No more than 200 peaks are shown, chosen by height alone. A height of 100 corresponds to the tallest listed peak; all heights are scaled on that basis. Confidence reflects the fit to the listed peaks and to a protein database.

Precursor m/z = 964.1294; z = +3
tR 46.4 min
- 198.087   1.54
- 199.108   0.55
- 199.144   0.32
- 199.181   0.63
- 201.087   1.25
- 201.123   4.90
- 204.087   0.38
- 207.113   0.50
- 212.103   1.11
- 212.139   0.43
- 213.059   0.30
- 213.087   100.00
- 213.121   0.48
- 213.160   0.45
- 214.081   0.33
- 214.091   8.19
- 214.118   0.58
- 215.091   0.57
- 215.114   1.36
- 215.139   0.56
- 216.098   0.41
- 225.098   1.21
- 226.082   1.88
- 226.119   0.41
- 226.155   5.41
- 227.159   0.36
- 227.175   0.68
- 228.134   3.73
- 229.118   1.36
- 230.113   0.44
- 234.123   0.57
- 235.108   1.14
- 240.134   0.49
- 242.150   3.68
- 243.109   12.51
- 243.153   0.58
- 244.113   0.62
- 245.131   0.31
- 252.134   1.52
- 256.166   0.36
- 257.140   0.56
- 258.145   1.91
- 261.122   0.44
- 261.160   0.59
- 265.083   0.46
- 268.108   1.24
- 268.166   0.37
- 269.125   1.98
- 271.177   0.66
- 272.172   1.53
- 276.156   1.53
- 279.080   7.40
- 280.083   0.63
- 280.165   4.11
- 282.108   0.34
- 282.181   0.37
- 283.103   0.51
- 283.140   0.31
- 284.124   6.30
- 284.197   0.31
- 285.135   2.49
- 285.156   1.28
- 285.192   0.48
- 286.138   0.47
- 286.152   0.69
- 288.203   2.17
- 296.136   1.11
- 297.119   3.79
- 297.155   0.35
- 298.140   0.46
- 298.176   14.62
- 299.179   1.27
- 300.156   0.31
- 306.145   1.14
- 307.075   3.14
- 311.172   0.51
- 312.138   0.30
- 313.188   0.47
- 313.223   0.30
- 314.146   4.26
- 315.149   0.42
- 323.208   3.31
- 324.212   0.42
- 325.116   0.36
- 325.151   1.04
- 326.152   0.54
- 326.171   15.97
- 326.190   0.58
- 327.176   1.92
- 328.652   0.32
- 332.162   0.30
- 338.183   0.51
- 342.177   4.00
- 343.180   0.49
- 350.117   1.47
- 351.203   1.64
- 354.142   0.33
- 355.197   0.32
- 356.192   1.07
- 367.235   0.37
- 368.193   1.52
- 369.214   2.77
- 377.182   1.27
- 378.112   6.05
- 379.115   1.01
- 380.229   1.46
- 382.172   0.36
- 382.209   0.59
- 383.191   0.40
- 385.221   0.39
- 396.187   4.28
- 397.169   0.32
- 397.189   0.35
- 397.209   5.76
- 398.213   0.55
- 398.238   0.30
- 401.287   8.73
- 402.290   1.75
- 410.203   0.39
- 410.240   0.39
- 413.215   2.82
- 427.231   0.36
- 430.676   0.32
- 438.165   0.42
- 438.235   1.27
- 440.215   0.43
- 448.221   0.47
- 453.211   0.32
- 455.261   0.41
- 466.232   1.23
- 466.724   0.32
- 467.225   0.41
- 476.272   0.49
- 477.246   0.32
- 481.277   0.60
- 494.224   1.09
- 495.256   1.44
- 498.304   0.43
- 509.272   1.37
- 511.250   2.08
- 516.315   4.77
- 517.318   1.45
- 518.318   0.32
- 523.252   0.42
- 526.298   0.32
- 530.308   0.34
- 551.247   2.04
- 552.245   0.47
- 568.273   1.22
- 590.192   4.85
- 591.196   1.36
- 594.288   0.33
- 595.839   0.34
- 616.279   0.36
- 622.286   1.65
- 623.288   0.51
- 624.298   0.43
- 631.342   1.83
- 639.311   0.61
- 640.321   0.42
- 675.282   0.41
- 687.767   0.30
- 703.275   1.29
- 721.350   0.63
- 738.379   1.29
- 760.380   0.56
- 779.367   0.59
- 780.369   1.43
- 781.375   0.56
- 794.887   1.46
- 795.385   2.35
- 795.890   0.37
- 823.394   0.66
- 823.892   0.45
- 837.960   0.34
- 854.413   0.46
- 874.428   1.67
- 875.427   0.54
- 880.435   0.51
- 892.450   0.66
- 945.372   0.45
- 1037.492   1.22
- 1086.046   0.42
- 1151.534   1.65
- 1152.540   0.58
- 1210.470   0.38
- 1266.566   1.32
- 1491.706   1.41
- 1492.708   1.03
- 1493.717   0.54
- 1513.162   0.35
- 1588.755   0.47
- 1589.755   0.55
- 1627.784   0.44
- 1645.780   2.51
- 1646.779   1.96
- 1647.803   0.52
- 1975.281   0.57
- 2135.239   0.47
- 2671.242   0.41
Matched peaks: y3 (401.29); y4 (516.32); y14 (1645.78); y13++ isotope (795.39); y2 (288.20); y14 isotope (1646.78); y5 (631.34); y3 isotope (402.29); y7 (874.43); y9 (1151.53); y13++ (794.89); y4 isotope (517.32); y12 (1491.71); y10 (1266.57); y8 (1037.49); y12 isotope (1492.71); y2-NH3 (271.18); y14++ (823.39); y9 isotope (1152.54); y6 (760.38); y13 isotope (1589.76); y12 2nd isotope (1493.72); y7 isotope (875.43); y13 (1588.76); y14++ isotope (823.89); b9-NH3 (945.37); y14-H2O (1627.78); y4-H2O (498.30); y20++ (1086.05); y13++ 2nd isotope (795.89); y4 2nd isotope (518.32)
Suggested sequence: C(+57.02)YAPDIANGAVIGPPKDNYNEDDILR
Chance of being right: 90%
Lower-ranked matches: none in contention
Elemental formula: C125H192N34O43S
Calculated monoisotopic mass: 2889.3603 Da
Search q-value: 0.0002
Order taken from the database: C1-I6, A7-I12, P15-K16, L25-R26

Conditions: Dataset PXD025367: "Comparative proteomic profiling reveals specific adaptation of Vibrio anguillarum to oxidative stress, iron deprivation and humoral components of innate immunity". Sample details: organism: Vibrio anguillarum. Proteolysis: trypsin. Setup: Q Exactive, HCD.